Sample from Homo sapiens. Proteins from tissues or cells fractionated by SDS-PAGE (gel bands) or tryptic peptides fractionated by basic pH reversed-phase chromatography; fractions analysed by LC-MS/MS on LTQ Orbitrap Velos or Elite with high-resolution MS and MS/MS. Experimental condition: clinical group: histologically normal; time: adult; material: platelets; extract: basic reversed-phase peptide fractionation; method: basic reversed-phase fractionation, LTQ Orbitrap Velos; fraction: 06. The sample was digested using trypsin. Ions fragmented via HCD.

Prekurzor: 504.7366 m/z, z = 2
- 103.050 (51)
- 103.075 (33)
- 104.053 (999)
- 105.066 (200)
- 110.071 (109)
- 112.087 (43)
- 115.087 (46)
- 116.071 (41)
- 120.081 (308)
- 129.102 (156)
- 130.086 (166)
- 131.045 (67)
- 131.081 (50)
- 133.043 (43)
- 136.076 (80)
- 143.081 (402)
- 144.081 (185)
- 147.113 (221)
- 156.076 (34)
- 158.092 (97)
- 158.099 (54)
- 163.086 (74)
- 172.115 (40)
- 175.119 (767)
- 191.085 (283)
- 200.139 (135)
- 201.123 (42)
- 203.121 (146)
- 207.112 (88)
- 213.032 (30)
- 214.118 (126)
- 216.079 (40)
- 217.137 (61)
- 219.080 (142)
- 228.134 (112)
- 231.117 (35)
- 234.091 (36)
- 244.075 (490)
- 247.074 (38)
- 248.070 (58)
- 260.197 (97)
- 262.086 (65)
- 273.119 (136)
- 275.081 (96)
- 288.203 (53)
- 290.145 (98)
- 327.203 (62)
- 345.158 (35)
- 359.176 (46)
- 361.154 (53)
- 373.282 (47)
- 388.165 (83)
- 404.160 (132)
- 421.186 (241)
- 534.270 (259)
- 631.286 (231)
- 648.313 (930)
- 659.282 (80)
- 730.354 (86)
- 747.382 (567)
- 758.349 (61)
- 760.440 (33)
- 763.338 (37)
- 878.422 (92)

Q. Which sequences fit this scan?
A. [+43.0058]-SMVNLMDR (very strong)

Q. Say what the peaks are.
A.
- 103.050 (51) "a1"
- 103.075 (33) "unknown"
- 104.053 (999) "imm. M"
- 105.066 (200) "unknown"
- 110.071 (109) "unknown"
- 112.087 (43) "imm. R-NH3"
- 115.087 (46) "unknown"
- 116.071 (41) "unknown"
- 120.081 (308) "unknown"
- 129.102 (156) "unknown"
- 130.086 (166) "unknown"
- 131.045 (67) "b1"
- 131.081 (50) "unknown"
- 133.043 (43) "unknown"
- 136.076 (80) "unknown"
- 143.081 (402) "unknown"
- 144.081 (185) "unknown"
- 147.113 (221) "unknown"
- 156.076 (34) "unknown"
- 158.092 (97) "y1-NH3"
- 158.099 (54) "unknown"
- 163.086 (74) "unknown"
- 172.115 (40) "unknown"
- 175.119 (767) "y1"
- 191.085 (283) "unknown"
- 200.139 (135) "internal-NL-CO"
- 201.123 (42) "unknown"
- 203.121 (146) "internal-MV-CO"
- 207.112 (88) "unknown"
- 213.032 (30) "unknown"
- 214.118 (126) "internal-VN"
- 216.079 (40) "unknown"
- 217.137 (61) "unknown"
- 219.080 (142) "internal-MD-CO"
- 228.134 (112) "internal-NL"
- 231.117 (35) "internal-MV"
- 234.091 (36) "a2"
- 244.075 (490) "b2-H2O"
- 247.074 (38) "internal-MD"
- 248.070 (58) "unknown"
- 260.197 (97) "unknown"
- 262.086 (65) "b2"
- 273.119 (136) "y2-NH3"
- 275.081 (96) "unknown"
- 288.203 (53) "unknown"
- 290.145 (98) "y2"
- 327.203 (62) "internal-VNL"
- 345.158 (35) "internal-MVN"
- 359.176 (46) "internal-NLM"
- 361.154 (53) "b3"
- 373.282 (47) "unknown"
- 388.165 (83) "unknown"
- 404.160 (132) "y3-NH3"
- 421.186 (241) "y3"
- 534.270 (259) "y4"
- 631.286 (231) "y5-NH3"
- 648.313 (930) "y5"
- 659.282 (80) "unknown"
- 730.354 (86) "y6-NH3"
- 747.382 (567) "y6"
- 758.349 (61) "unknown"
- 760.440 (33) "unknown"
- 763.338 (37) "unknown"
- 878.422 (92) "y7"

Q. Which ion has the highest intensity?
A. The peak at m/z 104.053 is assigned to imm. M, which represents the immonium ion of methionine.